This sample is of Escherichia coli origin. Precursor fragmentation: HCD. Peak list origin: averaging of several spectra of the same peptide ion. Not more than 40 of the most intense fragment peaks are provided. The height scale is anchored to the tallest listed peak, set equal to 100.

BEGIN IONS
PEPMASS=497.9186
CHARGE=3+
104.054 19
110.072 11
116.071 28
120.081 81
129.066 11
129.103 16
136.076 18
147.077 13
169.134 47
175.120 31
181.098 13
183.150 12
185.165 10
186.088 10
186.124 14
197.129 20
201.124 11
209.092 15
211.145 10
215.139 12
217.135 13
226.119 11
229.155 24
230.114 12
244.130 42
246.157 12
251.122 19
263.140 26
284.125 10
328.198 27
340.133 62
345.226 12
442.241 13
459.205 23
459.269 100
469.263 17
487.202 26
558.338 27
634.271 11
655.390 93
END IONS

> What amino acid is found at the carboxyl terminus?
Arginine (R).

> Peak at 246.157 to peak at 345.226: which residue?
Taking the difference yields 99.069, in agreement with valine (V), residue mass 99.068.

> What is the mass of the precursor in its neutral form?
1490.734 Da, i.e. (m/z − 1.00728) × 3.

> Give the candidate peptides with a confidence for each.
EPMFFGQPVNVAR
Probability: 99%
Next best: none

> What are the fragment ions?
459.269 -> y4+, 655.390 -> y6+, 120.081 -> imm. F, 340.133 -> b3-H2O+, 169.134 -> PV-CO internal, 175.120 -> y1+, 558.338 -> y5+, 328.198 -> y6++, 487.202 -> b4-H2O+, 197.129 -> PV internal, 104.054 -> imm. M, 209.092 -> b2-H2O+, 442.241 -> y4-NH3+, 246.157 -> y2+, 345.226 -> y3+, 226.119 -> QP internal, 634.271 -> b5-H2O+, 186.088 -> GQ internal

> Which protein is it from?
Ribonucleoside-diphosphate reductase 1 subunit beta (nrdB, P69924), residues 16 to 28.

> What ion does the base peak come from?
m/z 459.269 represents y4+, namely the last 4 residues (NVAR), charge 1+.

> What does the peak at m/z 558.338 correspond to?
You are looking at y5+ at m/z 558.338, which corresponds to the last 5 residues (VNVAR), charge 1+.

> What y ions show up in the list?
y1, y2, y3, y4, y5 and y6.